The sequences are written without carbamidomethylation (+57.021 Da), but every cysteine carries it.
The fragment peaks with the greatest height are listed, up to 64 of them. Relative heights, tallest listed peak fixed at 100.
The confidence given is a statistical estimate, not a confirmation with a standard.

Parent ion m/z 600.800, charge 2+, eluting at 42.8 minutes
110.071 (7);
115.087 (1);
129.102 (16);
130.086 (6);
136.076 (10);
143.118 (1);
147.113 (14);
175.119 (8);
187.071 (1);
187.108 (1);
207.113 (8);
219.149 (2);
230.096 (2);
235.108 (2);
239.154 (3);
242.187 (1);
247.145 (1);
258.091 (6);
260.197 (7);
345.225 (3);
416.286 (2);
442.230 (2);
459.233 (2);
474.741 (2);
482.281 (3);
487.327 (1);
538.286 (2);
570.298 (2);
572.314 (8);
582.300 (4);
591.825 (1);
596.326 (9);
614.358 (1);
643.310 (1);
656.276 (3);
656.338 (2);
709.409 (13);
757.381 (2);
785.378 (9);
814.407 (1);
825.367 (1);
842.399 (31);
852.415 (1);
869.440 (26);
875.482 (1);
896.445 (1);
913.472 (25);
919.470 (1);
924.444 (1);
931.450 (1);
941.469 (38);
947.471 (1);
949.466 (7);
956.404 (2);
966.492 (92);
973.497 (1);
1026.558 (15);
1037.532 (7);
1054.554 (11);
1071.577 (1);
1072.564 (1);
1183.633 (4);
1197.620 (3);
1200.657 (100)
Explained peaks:
966.492,y8
869.440,y7
709.409,y6
136.076,imm(Y)
596.326,y5
207.113,a2
175.119,y1
1037.532,y9
949.466,y8-NH3
110.071,imm(H)
482.281,y4
345.225,y3
235.108,b2
852.415,y7-NH3
Best candidate: YAPCINHGIR
P(correct): 0.99
Elemental formula: C52H81N17O14S; Observed mass: 1199.585 Da; Termini: one end was not made by the enzyme; Residues whose order the peaks leave open: G8-I9

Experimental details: The digesting enzyme was trypsin. The instrument used was Orbitrap Exploris 480.